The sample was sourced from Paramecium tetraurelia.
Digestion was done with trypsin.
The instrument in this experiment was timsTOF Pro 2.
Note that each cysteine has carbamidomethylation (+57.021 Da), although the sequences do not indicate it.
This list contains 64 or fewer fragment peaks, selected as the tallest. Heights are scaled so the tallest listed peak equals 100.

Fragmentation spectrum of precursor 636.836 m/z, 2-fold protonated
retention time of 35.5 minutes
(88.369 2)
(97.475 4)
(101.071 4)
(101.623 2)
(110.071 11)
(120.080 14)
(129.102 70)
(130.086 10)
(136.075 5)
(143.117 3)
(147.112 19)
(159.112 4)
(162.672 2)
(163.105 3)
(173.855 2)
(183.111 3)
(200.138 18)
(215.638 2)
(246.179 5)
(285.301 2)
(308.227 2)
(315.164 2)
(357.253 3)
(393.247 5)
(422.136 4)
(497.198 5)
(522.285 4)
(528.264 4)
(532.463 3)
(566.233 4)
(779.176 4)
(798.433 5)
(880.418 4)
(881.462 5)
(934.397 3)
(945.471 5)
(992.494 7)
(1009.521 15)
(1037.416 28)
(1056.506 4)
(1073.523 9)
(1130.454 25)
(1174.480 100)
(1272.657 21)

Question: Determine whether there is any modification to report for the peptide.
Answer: Yes, it carries oxidation on M4.

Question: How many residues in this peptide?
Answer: Residues: 10.

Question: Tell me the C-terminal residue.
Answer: K = lysine.

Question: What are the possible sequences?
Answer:
  AKQM(+15.99)YLEFVK (firm)

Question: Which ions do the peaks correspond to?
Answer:
147.11: y1
246.18: y2
393.25: y3
522.29: y4
798.43: y6
945.47: y7
1073.52: y8
200.14: b2
880.42: b7
129.10: y1-18
130.09: y1-17
1056.51: y8-17
528.26: y8-18(2+)
183.11: b2-17
1272.66: p
101.07: imm Q
120.08: imm F
136.08: imm Y

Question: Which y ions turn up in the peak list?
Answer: y1, y2, y3, y4, y6, y7 and y8.

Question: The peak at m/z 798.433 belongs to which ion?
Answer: That's y6 at m/z 798.433, in other words the last 6 residues (YLEFVK), charge 1+.

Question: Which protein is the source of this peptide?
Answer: PiggyBac transposable element-derived protein domain-containing protein (GSPATT00012475001, A0D1N4), residues 837 to 846.